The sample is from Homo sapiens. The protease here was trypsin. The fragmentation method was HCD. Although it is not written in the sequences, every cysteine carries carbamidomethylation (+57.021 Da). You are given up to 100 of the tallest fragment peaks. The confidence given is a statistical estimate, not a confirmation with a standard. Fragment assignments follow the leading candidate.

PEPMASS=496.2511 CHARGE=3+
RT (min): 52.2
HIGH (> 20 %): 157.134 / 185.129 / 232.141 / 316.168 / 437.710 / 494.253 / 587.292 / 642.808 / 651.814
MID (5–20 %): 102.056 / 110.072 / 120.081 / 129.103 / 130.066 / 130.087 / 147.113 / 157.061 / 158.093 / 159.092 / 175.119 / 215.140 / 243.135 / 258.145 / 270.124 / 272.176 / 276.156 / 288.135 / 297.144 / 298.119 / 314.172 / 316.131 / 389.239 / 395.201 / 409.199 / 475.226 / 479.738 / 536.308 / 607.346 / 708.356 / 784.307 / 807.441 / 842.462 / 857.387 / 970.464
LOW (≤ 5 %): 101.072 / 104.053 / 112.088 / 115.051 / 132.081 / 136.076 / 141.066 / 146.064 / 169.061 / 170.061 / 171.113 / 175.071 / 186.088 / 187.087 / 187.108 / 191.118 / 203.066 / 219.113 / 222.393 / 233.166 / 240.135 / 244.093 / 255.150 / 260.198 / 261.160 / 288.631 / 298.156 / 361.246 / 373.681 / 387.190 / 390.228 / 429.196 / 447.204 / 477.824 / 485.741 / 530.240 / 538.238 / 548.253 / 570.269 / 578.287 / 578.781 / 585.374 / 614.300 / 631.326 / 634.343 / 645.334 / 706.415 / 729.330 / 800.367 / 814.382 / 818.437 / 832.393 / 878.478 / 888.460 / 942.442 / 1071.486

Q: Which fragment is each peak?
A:
  175.119 y(1) +R
  232.141 y(2) +G
  475.226 y(4) +NE
  631.326 y(5) +R
  316.168 y(5)(2+)
  373.681 y(6)(2+) +D
  409.199 y(7)(2+) +A
  437.710 y(8)(2+) +G
  494.253 y(9)(2+) +L
  587.292 y(10)(2+) +W
  651.814 y(11)(2+) +E
  708.356 y(12)(2+) +L
  185.129 b(2) +AL
  314.172 b(3) +E
  158.093 y(1)-17
  614.300 y(5)-17
  729.330 y(6)-17
  800.367 y(7)-17
  857.387 y(8)-17
  429.196 y(8)-17(2+)
  970.464 y(9)-17
  485.741 y(9)-17(2+)
  578.287 y(10)-18(2+)
  578.781 y(10)-17(2+)
  642.808 y(11)-18(2+)
  157.134 a(2)
  171.113 LG internal
  215.140 LE-28 internal
  243.135 LE internal
  244.093 NE internal
  288.135 EW-28 internal
  298.119 EW-18 internal
  316.131 EW internal
  102.056 imm E
  112.088 imm R-17
  159.092 imm W

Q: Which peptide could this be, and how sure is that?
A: ALEWLGADRNEGR
Reliability: 99%
Apparently also in the isolation window: GSQHQMDVAFLEK, 3+, precursor 497.24. Ions: y(1) 147.113, y(2) 276.156, y(3) 389.239, y(4) 536.308, b(5) 538.238, y(5) 607.346, y(6) 706.415, b(7) 784.307